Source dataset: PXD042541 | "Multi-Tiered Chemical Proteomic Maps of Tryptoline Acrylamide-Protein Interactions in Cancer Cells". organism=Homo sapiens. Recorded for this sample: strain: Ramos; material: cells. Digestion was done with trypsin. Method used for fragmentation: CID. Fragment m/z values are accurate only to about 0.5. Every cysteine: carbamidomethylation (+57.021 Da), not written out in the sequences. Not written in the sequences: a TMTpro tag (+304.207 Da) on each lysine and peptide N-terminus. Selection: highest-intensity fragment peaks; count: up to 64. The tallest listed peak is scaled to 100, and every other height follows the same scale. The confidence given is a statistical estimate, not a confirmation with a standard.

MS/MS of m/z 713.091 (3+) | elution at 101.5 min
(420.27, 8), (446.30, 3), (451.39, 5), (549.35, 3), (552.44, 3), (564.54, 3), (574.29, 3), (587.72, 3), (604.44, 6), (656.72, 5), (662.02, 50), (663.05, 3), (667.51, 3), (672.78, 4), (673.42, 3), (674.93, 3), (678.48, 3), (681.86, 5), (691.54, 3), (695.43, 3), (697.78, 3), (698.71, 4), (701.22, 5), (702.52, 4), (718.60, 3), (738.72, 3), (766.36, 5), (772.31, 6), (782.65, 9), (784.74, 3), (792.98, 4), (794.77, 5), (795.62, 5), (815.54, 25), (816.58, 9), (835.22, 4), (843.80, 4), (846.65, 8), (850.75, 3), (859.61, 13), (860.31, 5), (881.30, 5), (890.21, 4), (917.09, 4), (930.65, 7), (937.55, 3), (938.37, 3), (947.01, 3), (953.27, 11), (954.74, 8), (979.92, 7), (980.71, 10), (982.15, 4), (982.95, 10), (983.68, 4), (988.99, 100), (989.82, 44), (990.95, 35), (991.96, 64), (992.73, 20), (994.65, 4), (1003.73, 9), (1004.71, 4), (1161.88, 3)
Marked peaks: [(446.30, "y4"), (574.29, "y5"), (702.52, "y6"), (815.54, "y7"), (930.65, "y8"), (859.61, "y12^2"), (420.27, "b1"), (549.35, "b2"), (662.02, "b6^2"), (782.65, "b8^2"), (982.15, "b12^2"), (816.58, "y7 13C")]
Peptide: DELLKDLQQSIAR
Confidence: 99%
Modified residues: only the fixed ones; Calculated monoisotopic mass: 2136.2400 Da; Backbone bonds with an ion: 8 of 12; Order not fixed by the main ion series: L3-K5, S10-A12